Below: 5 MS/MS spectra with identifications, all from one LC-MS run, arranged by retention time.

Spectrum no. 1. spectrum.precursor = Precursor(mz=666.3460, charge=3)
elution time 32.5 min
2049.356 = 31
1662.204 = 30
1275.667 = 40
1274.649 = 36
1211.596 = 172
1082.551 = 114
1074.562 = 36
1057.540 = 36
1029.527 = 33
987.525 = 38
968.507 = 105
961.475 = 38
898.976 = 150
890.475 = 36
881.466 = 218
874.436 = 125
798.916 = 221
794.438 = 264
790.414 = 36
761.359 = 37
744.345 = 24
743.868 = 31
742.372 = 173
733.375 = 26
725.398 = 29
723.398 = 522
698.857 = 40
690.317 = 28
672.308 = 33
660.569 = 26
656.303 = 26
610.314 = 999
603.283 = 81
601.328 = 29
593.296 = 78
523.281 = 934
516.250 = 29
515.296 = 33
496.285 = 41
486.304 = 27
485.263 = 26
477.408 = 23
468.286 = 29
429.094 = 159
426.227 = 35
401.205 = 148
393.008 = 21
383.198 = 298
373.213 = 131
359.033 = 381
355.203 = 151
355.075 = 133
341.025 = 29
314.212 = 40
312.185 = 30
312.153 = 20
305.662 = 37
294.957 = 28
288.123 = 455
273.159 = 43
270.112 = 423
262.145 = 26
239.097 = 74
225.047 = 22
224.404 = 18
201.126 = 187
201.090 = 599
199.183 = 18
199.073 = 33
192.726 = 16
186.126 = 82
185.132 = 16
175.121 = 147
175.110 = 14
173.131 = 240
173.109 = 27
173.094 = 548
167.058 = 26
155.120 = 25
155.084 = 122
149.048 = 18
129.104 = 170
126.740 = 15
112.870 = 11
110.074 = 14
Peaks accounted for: 175.121 is y(1), 312.185 is y(2), 426.227 is y(3), 523.281 is y(4), 262.145 is y(4)^2, 610.314 is y(5), 305.662 is y(5)^2, 723.398 is y(6), 794.438 is y(7), 881.466 is y(8), 968.507 is y(9), 1082.551 is y(10), 1211.596 is y(11), 698.857 is y(13)^2, 742.372 is y(14)^2, 798.916 is y(15)^2, 898.976 is y(17)^2, 201.090 is b(2), 288.123 is b(3), 401.205 is b(4), 601.328 is b(6), 1029.527 is b(10), 1274.649 is b(13), 733.375 is y(14)-18^2, 790.414 is y(15)-17^2, 890.475 is y(17)-17^2, 270.112 is b(3)-18, 383.198 is b(4)-18, 496.285 is b(5)-18, 593.296 is b(12)-18^2, 173.094 is a(2), 373.213 is a(4), 173.131 is SI-28 internal, 185.132 is AL internal, 186.126 is GK internal, 201.126 is SI internal, 273.159 is SGK internal, 314.212 is SIL internal, 110.074 is immonium H
First choice: AESILSGKENSSALSPNHR (99%)

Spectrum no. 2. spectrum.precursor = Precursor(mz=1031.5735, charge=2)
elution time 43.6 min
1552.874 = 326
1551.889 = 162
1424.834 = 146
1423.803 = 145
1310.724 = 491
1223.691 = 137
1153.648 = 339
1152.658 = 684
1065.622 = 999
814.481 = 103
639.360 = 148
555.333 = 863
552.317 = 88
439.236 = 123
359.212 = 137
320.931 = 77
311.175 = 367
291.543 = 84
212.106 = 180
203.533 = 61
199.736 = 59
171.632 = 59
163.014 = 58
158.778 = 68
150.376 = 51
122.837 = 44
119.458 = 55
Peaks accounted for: 359.212 is y(3), 555.333 is y(5), 1065.622 is y(11), 1152.658 is y(12), 1223.691 is y(13), 1310.724 is y(14), 1423.803 is y(15), 639.360 is b(6), 212.106 is PN internal, 311.175 is PNV internal, 439.236 is PNVQ internal
First choice: ISPNVQLSASPGSGIVPVSPR (90%)

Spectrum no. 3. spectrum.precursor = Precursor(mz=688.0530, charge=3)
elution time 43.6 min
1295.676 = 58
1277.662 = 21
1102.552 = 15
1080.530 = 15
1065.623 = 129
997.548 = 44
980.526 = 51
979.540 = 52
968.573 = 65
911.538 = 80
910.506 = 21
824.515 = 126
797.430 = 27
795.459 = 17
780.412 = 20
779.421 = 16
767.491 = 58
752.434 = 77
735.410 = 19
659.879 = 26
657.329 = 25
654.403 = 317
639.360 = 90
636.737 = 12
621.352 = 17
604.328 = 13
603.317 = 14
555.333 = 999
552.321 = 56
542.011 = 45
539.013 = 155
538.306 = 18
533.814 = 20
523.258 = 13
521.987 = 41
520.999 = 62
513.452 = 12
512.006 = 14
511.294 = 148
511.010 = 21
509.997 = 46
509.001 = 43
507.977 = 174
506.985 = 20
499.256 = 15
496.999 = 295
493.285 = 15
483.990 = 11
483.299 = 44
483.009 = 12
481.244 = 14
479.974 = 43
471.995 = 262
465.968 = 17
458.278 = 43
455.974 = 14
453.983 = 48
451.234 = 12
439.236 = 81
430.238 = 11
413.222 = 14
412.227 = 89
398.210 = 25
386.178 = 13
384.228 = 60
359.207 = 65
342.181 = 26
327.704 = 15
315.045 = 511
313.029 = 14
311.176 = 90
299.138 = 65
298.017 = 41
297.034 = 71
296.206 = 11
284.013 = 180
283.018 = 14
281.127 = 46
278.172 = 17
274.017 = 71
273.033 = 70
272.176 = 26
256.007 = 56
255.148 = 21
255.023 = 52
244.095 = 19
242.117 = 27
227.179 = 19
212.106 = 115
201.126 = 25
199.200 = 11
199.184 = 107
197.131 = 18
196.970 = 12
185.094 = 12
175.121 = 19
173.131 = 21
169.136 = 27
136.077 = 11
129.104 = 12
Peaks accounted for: 175.121 is y(1), 272.176 is y(2), 359.207 is y(3), 458.278 is y(4), 555.333 is y(5), 278.172 is y(5)^2, 654.403 is y(6), 327.704 is y(6)^2, 767.491 is y(7), 824.515 is y(8), 911.538 is y(9), 968.573 is y(10), 1065.623 is y(11), 201.126 is b(2), 412.227 is b(4), 511.294 is b(5), 639.360 is b(6), 752.434 is b(7), 910.506 is b(9), 997.548 is b(10), 1295.676 is b(14), 255.148 is y(2)-17, 342.181 is y(3)-17, 538.306 is y(5)-17, 493.285 is b(5)-18, 621.352 is b(6)-18, 735.410 is b(7)-17, 979.540 is b(10)-18, 980.526 is b(10)-17, 1277.662 is b(14)-18, 173.131 is a(2), 384.228 is a(4), 483.299 is a(5), 242.117 is SPG internal, 281.127 is SPN-18 internal, 299.138 is SPN internal, 311.176 is PNV internal, 398.210 is SPNV internal, 439.236 is PNVQ internal, 552.321 is PNVQL internal
First choice: ISPNVQLSASPGSGIVPVSPR (99%)

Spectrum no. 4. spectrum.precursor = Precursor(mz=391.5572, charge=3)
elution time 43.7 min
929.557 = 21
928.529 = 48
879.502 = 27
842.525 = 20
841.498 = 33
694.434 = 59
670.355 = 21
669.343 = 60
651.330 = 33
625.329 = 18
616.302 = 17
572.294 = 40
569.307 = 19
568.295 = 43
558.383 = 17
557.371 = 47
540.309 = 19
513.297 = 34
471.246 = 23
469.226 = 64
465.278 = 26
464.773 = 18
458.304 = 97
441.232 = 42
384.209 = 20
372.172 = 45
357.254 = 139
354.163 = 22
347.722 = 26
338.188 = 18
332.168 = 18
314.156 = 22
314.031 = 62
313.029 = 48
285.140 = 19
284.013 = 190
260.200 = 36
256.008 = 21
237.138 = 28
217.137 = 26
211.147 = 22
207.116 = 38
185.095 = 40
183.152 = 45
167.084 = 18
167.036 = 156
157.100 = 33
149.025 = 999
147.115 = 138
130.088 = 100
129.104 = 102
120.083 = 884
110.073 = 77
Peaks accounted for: 147.115 is y(1), 260.200 is y(2), 357.254 is y(3), 458.304 is y(4), 557.371 is y(5), 694.434 is y(6), 347.722 is y(6)^2, 841.498 is y(7), 928.529 is y(8), 464.773 is y(8)^2, 513.297 is y(9)^2, 332.168 is b(3), 616.302 is b(5), 129.104 is y(1)-18, 130.088 is y(1)-17, 314.156 is b(3)-18, 217.137 is a(2), 157.100 is PS-28 internal, 167.084 is PS-18 internal, 183.152 is PL-28 internal, 185.095 is PS internal, 211.147 is PL internal, 237.138 is HV internal, 285.140 is FH internal, 338.188 is HVT internal, 354.163 is SFH-18 internal, 372.172 is SFH internal, 384.209 is FHV internal, 469.226 is PSFH internal, 568.295 is PSFHV internal, 669.343 is PSFHVT internal, 110.073 is immonium H, 120.083 is immonium F
First choice: FPSFHVTPLK (99%)

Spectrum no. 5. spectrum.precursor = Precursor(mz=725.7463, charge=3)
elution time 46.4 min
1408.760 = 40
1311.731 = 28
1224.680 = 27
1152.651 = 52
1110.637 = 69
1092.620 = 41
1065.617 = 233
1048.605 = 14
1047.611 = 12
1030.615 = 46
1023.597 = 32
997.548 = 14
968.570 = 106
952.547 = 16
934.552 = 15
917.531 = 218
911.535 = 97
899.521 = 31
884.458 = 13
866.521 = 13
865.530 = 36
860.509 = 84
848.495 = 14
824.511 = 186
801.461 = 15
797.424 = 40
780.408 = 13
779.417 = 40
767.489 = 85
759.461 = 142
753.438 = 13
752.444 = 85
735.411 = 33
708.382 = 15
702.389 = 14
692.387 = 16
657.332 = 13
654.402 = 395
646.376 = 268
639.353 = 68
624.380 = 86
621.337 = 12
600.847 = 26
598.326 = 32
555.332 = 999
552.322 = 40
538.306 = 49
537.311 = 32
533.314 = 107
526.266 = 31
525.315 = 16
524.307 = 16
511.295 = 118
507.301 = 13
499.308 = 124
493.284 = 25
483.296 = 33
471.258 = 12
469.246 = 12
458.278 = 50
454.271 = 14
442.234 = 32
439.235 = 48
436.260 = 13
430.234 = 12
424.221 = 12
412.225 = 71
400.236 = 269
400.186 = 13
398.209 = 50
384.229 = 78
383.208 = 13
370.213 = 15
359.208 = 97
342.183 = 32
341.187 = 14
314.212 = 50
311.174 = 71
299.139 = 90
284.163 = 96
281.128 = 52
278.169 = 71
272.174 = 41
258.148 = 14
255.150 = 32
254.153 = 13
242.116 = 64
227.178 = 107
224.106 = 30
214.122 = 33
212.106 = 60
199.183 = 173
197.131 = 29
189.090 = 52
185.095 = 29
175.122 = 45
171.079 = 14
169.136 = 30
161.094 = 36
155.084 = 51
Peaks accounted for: 175.122 is y(1), 272.174 is y(2), 359.208 is y(3), 458.278 is y(4), 555.332 is y(5), 278.169 is y(5)^2, 654.402 is y(6), 767.489 is y(7), 824.511 is y(8), 911.535 is y(9), 968.570 is y(10), 1065.617 is y(11), 533.314 is y(11)^2, 1152.651 is y(12), 227.178 is b(2), 314.212 is b(3), 525.315 is b(5), 624.380 is b(6), 752.444 is b(7), 865.530 is b(8), 1023.597 is b(10), 1110.637 is b(11), 1408.760 is b(15), 255.150 is y(2)-17, 342.183 is y(3)-17, 538.306 is y(5)-17, 1047.611 is y(11)-18, 524.307 is y(11)-18^2, 507.301 is b(5)-18, 735.411 is b(7)-17, 848.495 is b(8)-17, 934.552 is b(9)-18, 1092.620 is b(11)-18, 199.183 is a(2), 155.084 is PG internal, 169.136 is VP-28 internal, 185.095 is SP internal, 197.131 is VP internal, 212.106 is PN internal, 214.122 is NV internal, 224.106 is SPG-18 internal, 242.116 is SPG internal, 258.148 is SGI internal, 281.128 is SPN-18 internal, 284.163 is PVS internal, 299.139 is SPN internal, 311.174 is PNV internal, 398.209 is SPNV internal, 412.225 is ISPN internal, 439.235 is PNVQ internal, 511.295 is PGSGIV internal, 552.322 is PNVQL internal, 639.353 is PNVQLS internal, 1048.605 is y(11)-18 iso1
First choice: LISPNVQLSASPGSGIVPVSPR (99%)

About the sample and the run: The sample was prepared from Homo sapiens. Fragmented using HCD.